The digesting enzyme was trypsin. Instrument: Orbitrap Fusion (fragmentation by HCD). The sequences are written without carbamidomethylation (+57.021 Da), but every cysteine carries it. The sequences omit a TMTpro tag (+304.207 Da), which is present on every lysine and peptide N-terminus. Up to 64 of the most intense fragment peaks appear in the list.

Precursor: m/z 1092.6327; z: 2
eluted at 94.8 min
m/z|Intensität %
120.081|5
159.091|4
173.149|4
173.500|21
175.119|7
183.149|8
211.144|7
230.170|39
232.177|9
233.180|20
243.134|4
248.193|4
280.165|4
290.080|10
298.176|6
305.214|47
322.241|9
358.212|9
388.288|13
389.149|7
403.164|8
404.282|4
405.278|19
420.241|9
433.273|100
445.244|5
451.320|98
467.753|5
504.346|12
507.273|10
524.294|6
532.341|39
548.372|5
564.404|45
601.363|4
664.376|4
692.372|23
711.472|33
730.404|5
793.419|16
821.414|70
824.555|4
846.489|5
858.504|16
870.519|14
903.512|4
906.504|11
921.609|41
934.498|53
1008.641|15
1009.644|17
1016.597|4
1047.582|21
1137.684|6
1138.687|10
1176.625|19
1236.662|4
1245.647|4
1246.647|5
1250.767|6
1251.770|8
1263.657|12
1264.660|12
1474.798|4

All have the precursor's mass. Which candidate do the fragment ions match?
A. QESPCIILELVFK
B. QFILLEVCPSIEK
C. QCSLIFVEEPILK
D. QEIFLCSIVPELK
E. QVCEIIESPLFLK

QVCEIIESPLFLK, choice E.

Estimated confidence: 0.99
Fragment annotation: 120.08 = imm F | 183.15 = int PL-CO | 211.14 = int PL | 243.13 = int EI | 280.17 = int SPL-H2O | 290.08 = int CE | 298.18 = int SPL | 305.21 = whole tag | 358.21 = int PLF | 389.15 = int VCE | 403.16 = int CEI | 405.28 = a1 | 433.27 = b1 | 445.24 = int SPLF | 451.32 = y1 | 504.35 = a2 | 532.34 = b2 | 564.40 = y2 | 664.38 = a3 | 692.37 = b3 | 711.47 = y3 | 793.42 = a4 | 821.41 = b4 | 824.56 = y4 | 906.50 = a5 | 921.61 = y5 | 934.50 = b5 | 1008.64 = y6 | 1009.64 = y6 iso1 | 1047.58 = b6 | 1137.68 = y7 | 1176.63 = b7 | 1245.65 = b8-H2O | 1246.65 = b8-H2O iso1 | 1250.77 = y8 | 1251.77 = y8 iso1 | 1263.66 = b8 | 1264.66 = b8 iso1